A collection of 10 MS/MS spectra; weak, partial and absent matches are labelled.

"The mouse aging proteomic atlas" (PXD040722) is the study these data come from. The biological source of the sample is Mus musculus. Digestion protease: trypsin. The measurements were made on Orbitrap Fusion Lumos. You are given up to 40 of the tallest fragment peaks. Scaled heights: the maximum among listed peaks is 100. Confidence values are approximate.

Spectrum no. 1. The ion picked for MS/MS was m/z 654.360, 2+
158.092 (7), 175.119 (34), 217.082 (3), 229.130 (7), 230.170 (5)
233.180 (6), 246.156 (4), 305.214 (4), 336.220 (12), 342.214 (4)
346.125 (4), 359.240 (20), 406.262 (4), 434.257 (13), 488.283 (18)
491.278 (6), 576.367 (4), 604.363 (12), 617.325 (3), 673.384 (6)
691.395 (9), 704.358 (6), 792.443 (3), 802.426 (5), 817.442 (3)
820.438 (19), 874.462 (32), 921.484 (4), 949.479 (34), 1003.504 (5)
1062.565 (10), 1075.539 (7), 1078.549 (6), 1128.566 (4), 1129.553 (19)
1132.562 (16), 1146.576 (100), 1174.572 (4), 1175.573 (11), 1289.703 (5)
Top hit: (+304.21)-KEEEELAR
Confidence in the match: 75%
Also possible: K(+304.21)EEEELAR, 5%
Peak assignments (top candidate):
158.092 (7) "y1-NH3", 175.119 (34) "y1", 217.082 (3) "n/a", 229.130 (7) "y2-NH3", 230.170 (5) "n/a"
233.180 (6) "n/a", 246.156 (4) "y2", 305.214 (4) "tag ion", 336.220 (12) "n/a", 342.214 (4) "y3-NH3"
346.125 (4) "n/a", 359.240 (20) "y3", 406.262 (4) "n/a", 434.257 (13) "n/a", 488.283 (18) "y4"
491.278 (6) "n/a", 576.367 (4) "n/a", 604.363 (12) "n/a", 617.325 (3) "y5", 673.384 (6) "b3-H2O"
691.395 (9) "b3", 704.358 (6) "n/a", 792.443 (3) "a4", 802.426 (5) "b4-H2O", 817.442 (3) "n/a"
820.438 (19) "b4", 874.462 (32) "n/a", 921.484 (4) "a5", 949.479 (34) "b5", 1003.504 (5) "n/a"
1062.565 (10) "b6", 1075.539 (7) "n/a", 1078.549 (6) "n/a", 1128.566 (4) "n/a", 1129.553 (19) "n/a"
1132.562 (16) "n/a", 1146.576 (100) "n/a", 1174.572 (4) "n/a", 1175.573 (11) "n/a", 1289.703 (5) "n/a"

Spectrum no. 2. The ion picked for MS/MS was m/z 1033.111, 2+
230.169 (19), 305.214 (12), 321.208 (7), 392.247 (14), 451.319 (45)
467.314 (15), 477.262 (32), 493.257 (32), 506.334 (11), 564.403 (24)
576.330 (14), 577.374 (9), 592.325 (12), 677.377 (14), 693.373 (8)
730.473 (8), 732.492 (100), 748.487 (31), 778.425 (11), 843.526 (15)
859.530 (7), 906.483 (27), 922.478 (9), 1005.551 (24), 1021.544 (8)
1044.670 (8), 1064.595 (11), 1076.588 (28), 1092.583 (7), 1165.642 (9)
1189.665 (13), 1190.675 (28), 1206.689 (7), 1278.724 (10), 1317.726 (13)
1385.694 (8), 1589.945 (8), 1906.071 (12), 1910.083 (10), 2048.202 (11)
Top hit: (+304.21)-GDVTTQVALQP(+15.99)ALK(+304.21)
Confidence in the match: 75%
Peak assignments:
230.169 (19) "n/a", 305.214 (12) "tag ion", 321.208 (7) "n/a", 392.247 (14) "n/a", 451.319 (45) "y1"
467.314 (15) "n/a", 477.262 (32) "b2", 493.257 (32) "n/a", 506.334 (11) "n/a", 564.403 (24) "y2"
576.330 (14) "b3", 577.374 (9) "n/a", 592.325 (12) "n/a", 677.377 (14) "b4", 693.373 (8) "n/a"
730.473 (8) "y4-H2O", 732.492 (100) "n/a", 748.487 (31) "y4", 778.425 (11) "b5", 843.526 (15) "n/a"
859.530 (7) "n/a", 906.483 (27) "b6", 922.478 (9) "n/a", 1005.551 (24) "b7", 1021.544 (8) "n/a"
1044.670 (8) "n/a", 1064.595 (11) "n/a", 1076.588 (28) "b8", 1092.583 (7) "n/a", 1165.642 (9) "n/a"
1189.665 (13) "b9", 1190.675 (28) "n/a", 1206.689 (7) "n/a", 1278.724 (10) "n/a", 1317.726 (13) "b10"
1385.694 (8) "n/a", 1589.945 (8) "n/a", 1906.071 (12) "n/a", 1910.083 (10) "n/a", 2048.202 (11) "n/a"

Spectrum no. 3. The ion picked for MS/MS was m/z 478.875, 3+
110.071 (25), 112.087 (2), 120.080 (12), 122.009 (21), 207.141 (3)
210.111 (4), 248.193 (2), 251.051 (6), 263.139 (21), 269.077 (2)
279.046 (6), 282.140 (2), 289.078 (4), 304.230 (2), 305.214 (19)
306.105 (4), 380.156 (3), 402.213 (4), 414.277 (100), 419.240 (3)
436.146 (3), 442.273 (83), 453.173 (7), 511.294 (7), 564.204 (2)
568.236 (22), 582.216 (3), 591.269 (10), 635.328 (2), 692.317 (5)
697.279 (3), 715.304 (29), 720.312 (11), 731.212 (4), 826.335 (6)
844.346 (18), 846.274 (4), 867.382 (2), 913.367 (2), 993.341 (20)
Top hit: [+304.2071]-HC[+45.9877]EFC[+45.9877]RPF
Confidence in the match: 90%
Peak assignments:
110.071 (25) "imm H", 112.087 (2) "imm R-NH3", 120.080 (12) "imm F", 122.009 (21) "n/a", 207.141 (3) "n/a"
210.111 (4) "n/a", 248.193 (2) "n/a", 251.051 (6) "internal C[+45.9877]E-CO", 263.139 (21) "y2", 269.077 (2) "n/a"
279.046 (6) "internal C[+45.9877]E", 282.140 (2) "n/a", 289.078 (4) "n/a", 304.230 (2) "n/a", 305.214 (19) "tag ion"
306.105 (4) "internal C[+45.9877]R", 380.156 (3) "n/a", 402.213 (4) "y3-NH3", 414.277 (100) "a1", 419.240 (3) "y3"
436.146 (3) "n/a", 442.273 (83) "b1", 453.173 (7) "internal FC[+45.9877]R", 511.294 (7) "n/a", 564.204 (2) "n/a"
568.236 (22) "y4", 582.216 (3) "internal EFC[+45.9877]R", 591.269 (10) "b2", 635.328 (2) "n/a", 692.317 (5) "a3"
697.279 (3) "n/a", 715.304 (29) "y5", 720.312 (11) "b3", 731.212 (4) "n/a", 826.335 (6) "y6-H2O"
844.346 (18) "y6", 846.274 (4) "n/a", 867.382 (2) "b4", 913.367 (2) "n/a", 993.341 (20) "y7"

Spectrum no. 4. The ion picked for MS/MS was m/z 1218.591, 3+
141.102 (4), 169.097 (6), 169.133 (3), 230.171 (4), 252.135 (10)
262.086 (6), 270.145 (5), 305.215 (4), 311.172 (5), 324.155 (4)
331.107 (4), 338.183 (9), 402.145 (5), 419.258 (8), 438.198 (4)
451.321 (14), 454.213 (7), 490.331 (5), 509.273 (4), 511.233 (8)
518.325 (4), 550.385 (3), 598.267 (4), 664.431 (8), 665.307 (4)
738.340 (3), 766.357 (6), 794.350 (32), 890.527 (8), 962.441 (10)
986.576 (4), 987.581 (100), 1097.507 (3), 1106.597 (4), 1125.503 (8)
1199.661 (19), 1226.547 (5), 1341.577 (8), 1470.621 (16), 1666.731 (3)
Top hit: [+304.2071]-C[+45.9877]GPGEPAYTDEPVNM[+15.9949]SAPATVPDPPENVK[+304.2071] via the M+1 peak
Confidence in the match: 65%
Also possible: [+304.2071]-C[+45.9877]GPGEPAYTDEPVNMSAP[+15.9949]ATVPDPPENVK[+304.2071] via the M+1 peak, 20%; [+304.2071]-C[+45.9877]GPGEPAYTDEP[+15.9949]VNMSAPATVPDPPENVK[+304.2071] via the M+1 peak, 5%
Peak assignments (top candidate):
141.102 (4) "internal PA-CO", 169.097 (6) "internal PA", 169.133 (3) "n/a", 230.171 (4) "n/a", 252.135 (10) "internal PAT-H2O"
262.086 (6) "internal NM[+15.9949]", 270.145 (5) "internal PAT", 305.215 (4) "tag ion", 311.172 (5) "internal PVN", 324.155 (4) "internal PPE"
331.107 (4) "n/a", 338.183 (9) "n/a", 402.145 (5) "n/a", 419.258 (8) "n/a", 438.198 (4) "internal PPEN"
451.321 (14) "y1", 454.213 (7) "b1", 490.331 (5) "n/a", 509.273 (4) "n/a", 511.233 (8) "b2"
518.325 (4) "n/a", 550.385 (3) "y2", 598.267 (4) "n/a", 664.431 (8) "y3", 665.307 (4) "b4"
738.340 (3) "n/a", 766.357 (6) "a5", 794.350 (32) "b5", 890.527 (8) "y5", 962.441 (10) "b7"
986.576 (4) "n/a", 987.581 (100) "y6", 1097.507 (3) "a8", 1106.597 (4) "n/a", 1125.503 (8) "b8"
1199.661 (19) "y8", 1226.547 (5) "b9", 1341.577 (8) "b10", 1470.621 (16) "b11", 1666.731 (3) "b13"

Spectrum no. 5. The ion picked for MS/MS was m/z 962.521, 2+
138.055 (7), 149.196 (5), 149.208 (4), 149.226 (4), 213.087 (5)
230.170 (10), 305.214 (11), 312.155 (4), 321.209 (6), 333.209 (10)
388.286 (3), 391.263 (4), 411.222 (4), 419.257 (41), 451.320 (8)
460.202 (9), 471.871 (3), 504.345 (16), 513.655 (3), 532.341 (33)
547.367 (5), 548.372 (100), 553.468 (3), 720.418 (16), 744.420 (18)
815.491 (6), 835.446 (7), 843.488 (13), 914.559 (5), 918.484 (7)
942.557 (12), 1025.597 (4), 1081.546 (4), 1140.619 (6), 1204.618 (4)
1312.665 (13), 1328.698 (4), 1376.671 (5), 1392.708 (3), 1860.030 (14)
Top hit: (+304.21)-NLPDVVM(+15.99)N(+0.98)GDPK(+304.21)
Confidence in the match: 99%
Elemental formula: C71[13C]14H140N16[15N]4O27S
Explained intensity: 80%
Order not fixed by the main ion series: P3-D4, G9-D10
Peak assignments:
138.055 (7) "n/a", 149.196 (5) "n/a", 149.208 (4) "n/a", 149.226 (4) "n/a", 213.087 (5) "internal PD"
230.170 (10) "n/a", 305.214 (11) "tag ion", 312.155 (4) "internal PDV", 321.209 (6) "n/a", 333.209 (10) "n/a"
388.286 (3) "n/a", 391.263 (4) "a1", 411.222 (4) "internal PDVV", 419.257 (41) "b1", 451.320 (8) "y1"
460.202 (9) "n/a", 471.871 (3) "n/a", 504.345 (16) "a2", 513.655 (3) "n/a", 532.341 (33) "b2"
547.367 (5) "n/a", 548.372 (100) "y2", 553.468 (3) "n/a", 720.418 (16) "y4", 744.420 (18) "b4"
815.491 (6) "a5", 835.446 (7) "y5", 843.488 (13) "b5", 914.559 (5) "a6", 918.484 (7) "y6-CH4SO"
942.557 (12) "b6", 1025.597 (4) "b7-CH4SO", 1081.546 (4) "y7", 1140.619 (6) "b8-CH4SO", 1204.618 (4) "b8"
1312.665 (13) "b10-CH4SO", 1328.698 (4) "y10-CH4SO", 1376.671 (5) "b10", 1392.708 (3) "y10", 1860.030 (14) "n/a"

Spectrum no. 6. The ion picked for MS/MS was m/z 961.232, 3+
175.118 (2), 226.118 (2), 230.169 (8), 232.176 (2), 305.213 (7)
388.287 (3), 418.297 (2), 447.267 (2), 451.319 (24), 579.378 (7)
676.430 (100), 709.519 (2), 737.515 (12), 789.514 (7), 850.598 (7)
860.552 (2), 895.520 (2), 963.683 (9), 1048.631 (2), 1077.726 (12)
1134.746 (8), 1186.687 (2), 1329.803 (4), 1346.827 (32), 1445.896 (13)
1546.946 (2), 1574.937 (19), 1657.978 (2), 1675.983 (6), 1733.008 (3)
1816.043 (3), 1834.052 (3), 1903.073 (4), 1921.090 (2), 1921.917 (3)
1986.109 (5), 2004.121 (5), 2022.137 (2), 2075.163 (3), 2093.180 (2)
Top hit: (+304.21)-K(+304.21)LLNGPDVETGTSTAIPQK(+304.21)
Confidence in the match: 99%
Elemental formula: C109[13C]21H220N26[15N]6O39
Explained intensity: 91%
Order not fixed by the main ion series: P6-D7
Peak assignments:
175.118 (2) "n/a", 226.118 (2) "internal PQ", 230.169 (8) "n/a", 232.176 (2) "n/a", 305.213 (7) "tag ion"
388.287 (3) "n/a", 418.297 (2) "n/a", 447.267 (2) "n/a", 451.319 (24) "y1", 579.378 (7) "y2"
676.430 (100) "y3", 709.519 (2) "a1", 737.515 (12) "b1", 789.514 (7) "y4", 850.598 (7) "b2"
860.552 (2) "y5", 895.520 (2) "n/a", 963.683 (9) "b3", 1048.631 (2) "y7", 1077.726 (12) "b4"
1134.746 (8) "b5", 1186.687 (2) "n/a", 1329.803 (4) "b7-NH3", 1346.827 (32) "b7", 1445.896 (13) "b8"
1546.946 (2) "a9", 1574.937 (19) "b9", 1657.978 (2) "b10-H2O", 1675.983 (6) "b10", 1733.008 (3) "b11"
1816.043 (3) "b12-H2O", 1834.052 (3) "b12", 1903.073 (4) "b13-H2O", 1921.090 (2) "b13", 1921.917 (3) "n/a"
1986.109 (5) "n/a", 2004.121 (5) "b14-H2O", 2022.137 (2) "b14", 2075.163 (3) "b15-H2O", 2093.180 (2) "b15"

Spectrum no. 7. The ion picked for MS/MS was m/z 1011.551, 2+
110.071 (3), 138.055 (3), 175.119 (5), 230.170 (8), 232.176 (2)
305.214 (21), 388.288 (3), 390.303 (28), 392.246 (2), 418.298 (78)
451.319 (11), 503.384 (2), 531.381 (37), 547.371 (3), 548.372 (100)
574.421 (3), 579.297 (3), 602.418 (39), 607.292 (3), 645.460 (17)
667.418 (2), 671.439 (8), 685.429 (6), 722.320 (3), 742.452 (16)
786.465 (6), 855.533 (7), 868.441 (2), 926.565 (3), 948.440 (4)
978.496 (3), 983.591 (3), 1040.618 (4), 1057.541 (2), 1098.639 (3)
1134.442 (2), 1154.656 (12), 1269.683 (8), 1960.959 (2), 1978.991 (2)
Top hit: [+304.2071]-IIAC[+45.9877]DGGGGALGHPK[+304.2071] via the M+2 peak
Confidence in the match: 90%
Peak assignments:
110.071 (3) "imm H", 138.055 (3) "n/a", 175.119 (5) "n/a", 230.170 (8) "n/a", 232.176 (2) "n/a"
305.214 (21) "tag ion", 388.288 (3) "n/a", 390.303 (28) "a1", 392.246 (2) "n/a", 418.298 (78) "b1"
451.319 (11) "y1", 503.384 (2) "a2", 531.381 (37) "b2", 547.371 (3) "n/a", 548.372 (100) "y2"
574.421 (3) "a3", 579.297 (3) "n/a", 602.418 (39) "b3", 607.292 (3) "n/a", 645.460 (17) "n/a"
667.418 (2) "y3-H2O", 671.439 (8) "n/a", 685.429 (6) "y3", 722.320 (3) "n/a", 742.452 (16) "y4"
786.465 (6) "n/a", 855.533 (7) "y5", 868.441 (2) "n/a", 926.565 (3) "y6", 948.440 (4) "n/a"
978.496 (3) "n/a", 983.591 (3) "y7", 1040.618 (4) "y8", 1057.541 (2) "n/a", 1098.639 (3) "n/a"
1134.442 (2) "n/a", 1154.656 (12) "y10", 1269.683 (8) "y11", 1960.959 (2) "n/a", 1978.991 (2) "n/a"

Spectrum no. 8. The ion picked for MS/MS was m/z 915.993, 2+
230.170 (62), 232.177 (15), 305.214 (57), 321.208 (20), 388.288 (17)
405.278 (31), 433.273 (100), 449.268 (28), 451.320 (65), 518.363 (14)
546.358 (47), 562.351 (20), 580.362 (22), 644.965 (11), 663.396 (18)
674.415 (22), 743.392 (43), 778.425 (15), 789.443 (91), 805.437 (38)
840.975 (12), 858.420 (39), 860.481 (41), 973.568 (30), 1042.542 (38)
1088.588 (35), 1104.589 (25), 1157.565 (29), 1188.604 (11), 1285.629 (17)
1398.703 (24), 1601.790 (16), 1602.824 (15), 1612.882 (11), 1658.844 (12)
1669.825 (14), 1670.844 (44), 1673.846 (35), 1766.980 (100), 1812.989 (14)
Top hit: (+304.21)-QIQDAIDM(+31.99)EK(+304.21)
Confidence in the match: 90%
Elemental formula: C65[13C]14H133N15[15N]4O27S
Explained intensity: 59%
Order not fixed by the main ion series: none
Peak assignments:
230.170 (62) "n/a", 232.177 (15) "n/a", 305.214 (57) "tag ion", 321.208 (20) "n/a", 388.288 (17) "n/a"
405.278 (31) "a1", 433.273 (100) "b1", 449.268 (28) "n/a", 451.320 (65) "y1", 518.363 (14) "a2"
546.358 (47) "b2", 562.351 (20) "y2-H2O", 580.362 (22) "y2", 644.965 (11) "n/a", 663.396 (18) "n/a"
674.415 (22) "b3", 743.392 (43) "y3", 778.425 (15) "n/a", 789.443 (91) "b4", 805.437 (38) "n/a"
840.975 (12) "n/a", 858.420 (39) "y4", 860.481 (41) "b5", 973.568 (30) "b6", 1042.542 (38) "y6"
1088.588 (35) "b7", 1104.589 (25) "n/a", 1157.565 (29) "y7", 1188.604 (11) "n/a", 1285.629 (17) "y8"
1398.703 (24) "y9", 1601.790 (16) "n/a", 1602.824 (15) "n/a", 1612.882 (11) "n/a", 1658.844 (12) "n/a"
1669.825 (14) "n/a", 1670.844 (44) "n/a", 1673.846 (35) "n/a", 1766.980 (100) "n/a", 1812.989 (14) "n/a"

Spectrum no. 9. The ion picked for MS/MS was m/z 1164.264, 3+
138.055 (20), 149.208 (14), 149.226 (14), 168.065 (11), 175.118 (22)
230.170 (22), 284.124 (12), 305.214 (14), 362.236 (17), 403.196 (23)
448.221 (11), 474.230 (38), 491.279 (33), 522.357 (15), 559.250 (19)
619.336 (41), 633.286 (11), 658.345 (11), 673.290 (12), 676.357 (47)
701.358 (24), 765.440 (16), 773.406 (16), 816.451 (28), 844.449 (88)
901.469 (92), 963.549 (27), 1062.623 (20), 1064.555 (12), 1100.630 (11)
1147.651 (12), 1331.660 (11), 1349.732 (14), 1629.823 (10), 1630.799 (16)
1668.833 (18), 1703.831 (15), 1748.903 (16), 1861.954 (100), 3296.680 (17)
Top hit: (+304.21)-GEQGPAGP(+15.99)P(+15.99)GFQGLP(+15.99)GPSGTTGEVGK(+304.21)P(+15.99)GER
Confidence in the match: 70%
Peak assignments:
138.055 (20) "n/a", 149.208 (14) "n/a", 149.226 (14) "n/a", 168.065 (11) "n/a", 175.118 (22) "y1"
230.170 (22) "n/a", 284.124 (12) "internal GP(+15.99)P(+15.99)", 305.214 (14) "tag ion", 362.236 (17) "b1", 403.196 (23) "n/a"
448.221 (11) "n/a", 474.230 (38) "y4", 491.279 (33) "b2", 522.357 (15) "n/a", 559.250 (19) "internal P(+15.99)P(+15.99)GFQ"
619.336 (41) "b3", 633.286 (11) "n/a", 658.345 (11) "b4-H2O", 673.290 (12) "n/a", 676.357 (47) "b4"
701.358 (24) "n/a", 765.440 (16) "n/a", 773.406 (16) "b5", 816.451 (28) "a6", 844.449 (88) "b6"
901.469 (92) "b7", 963.549 (27) "y6", 1062.623 (20) "y7", 1064.555 (12) "n/a", 1100.630 (11) "n/a"
1147.651 (12) "n/a", 1331.660 (11) "b11", 1349.732 (14) "y10", 1629.823 (10) "b14", 1630.799 (16) "n/a"
1668.833 (18) "n/a", 1703.831 (15) "n/a", 1748.903 (16) "y15", 1861.954 (100) "y16", 3296.680 (17) "n/a"

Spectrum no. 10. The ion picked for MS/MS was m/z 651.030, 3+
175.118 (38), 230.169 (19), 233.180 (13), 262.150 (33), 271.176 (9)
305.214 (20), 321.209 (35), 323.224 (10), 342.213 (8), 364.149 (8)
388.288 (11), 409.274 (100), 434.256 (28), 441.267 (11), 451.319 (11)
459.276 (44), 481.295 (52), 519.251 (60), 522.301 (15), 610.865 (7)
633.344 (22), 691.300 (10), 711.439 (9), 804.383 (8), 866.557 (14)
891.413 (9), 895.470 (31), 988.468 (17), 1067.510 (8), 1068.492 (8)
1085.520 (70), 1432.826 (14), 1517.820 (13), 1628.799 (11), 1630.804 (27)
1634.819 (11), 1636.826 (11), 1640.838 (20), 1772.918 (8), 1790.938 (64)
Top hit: (+304.21)-EK(+304.21)PPSLGDQESR
Confidence in the match: 99%
Elemental formula: C71[13C]14H141N19[15N]4O28
Explained intensity: 38%
Order not fixed by the main ion series: G7-D8, Q9-E10
Peak assignments:
175.118 (38) "y1", 230.169 (19) "n/a", 233.180 (13) "n/a", 262.150 (33) "y2", 271.176 (9) "n/a"
305.214 (20) "tag ion", 321.209 (35) "n/a", 323.224 (10) "n/a", 342.213 (8) "n/a", 364.149 (8) "n/a"
388.288 (11) "n/a", 409.274 (100) "n/a", 434.256 (28) "b1", 441.267 (11) "n/a", 451.319 (11) "n/a"
459.276 (44) "n/a", 481.295 (52) "n/a", 519.251 (60) "y4", 522.301 (15) "n/a", 610.865 (7) "n/a"
633.344 (22) "n/a", 691.300 (10) "y6", 711.439 (9) "n/a", 804.383 (8) "y7", 866.557 (14) "b2"
891.413 (9) "y8", 895.470 (31) "n/a", 988.468 (17) "y9", 1067.510 (8) "y10-H2O", 1068.492 (8) "y10-NH3"
1085.520 (70) "y10", 1432.826 (14) "b8", 1517.820 (13) "y11", 1628.799 (11) "n/a", 1630.804 (27) "n/a"
1634.819 (11) "n/a", 1636.826 (11) "n/a", 1640.838 (20) "n/a", 1772.918 (8) "n/a", 1790.938 (64) "n/a"